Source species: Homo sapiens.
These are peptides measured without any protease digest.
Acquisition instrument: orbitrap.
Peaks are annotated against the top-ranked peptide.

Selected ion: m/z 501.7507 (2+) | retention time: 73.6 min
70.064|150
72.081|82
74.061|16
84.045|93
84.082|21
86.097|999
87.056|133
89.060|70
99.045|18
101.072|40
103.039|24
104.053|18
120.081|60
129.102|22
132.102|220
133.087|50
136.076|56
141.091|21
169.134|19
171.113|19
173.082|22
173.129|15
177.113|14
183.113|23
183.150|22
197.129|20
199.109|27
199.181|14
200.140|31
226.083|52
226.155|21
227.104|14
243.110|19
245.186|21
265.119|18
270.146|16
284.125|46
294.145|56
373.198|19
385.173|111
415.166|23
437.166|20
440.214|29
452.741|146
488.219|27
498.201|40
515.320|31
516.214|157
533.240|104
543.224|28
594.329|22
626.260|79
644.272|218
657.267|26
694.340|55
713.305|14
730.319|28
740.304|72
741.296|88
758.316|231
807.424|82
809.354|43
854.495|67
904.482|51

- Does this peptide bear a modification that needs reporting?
  No reportable modification.

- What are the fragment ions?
  70.064,immonium P
74.061,a1
84.045,immonium Q-NH3
86.097,immonium L/I
87.056,immonium N
101.072,immonium Q
104.053,immonium M
132.102,y1
171.113,a2
199.109,b2
243.110,QN internal
245.186,y2
270.146,b3
284.125,PAD internal
385.173,b4
415.166,PADM internal
488.219,a5
498.201,b5-H2O
516.214,b5
543.224,PADMQ internal
626.260,b6-H2O
644.272,b6
657.267,PADMQN internal
730.319,a7
740.304,b7-H2O
741.296,b7-NH3
758.316,b7

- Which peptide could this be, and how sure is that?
  1) TPADMQNIL [99%]

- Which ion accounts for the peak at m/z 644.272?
  For m/z 644.272, the assignment is b6: the first 6 residues (TPADMQ), charge 1+.

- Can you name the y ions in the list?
  y1 and y2.

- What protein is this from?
  Cyclin-dependent kinase 12 (CDK12, Q9NYV4), residues 1202 to 1210.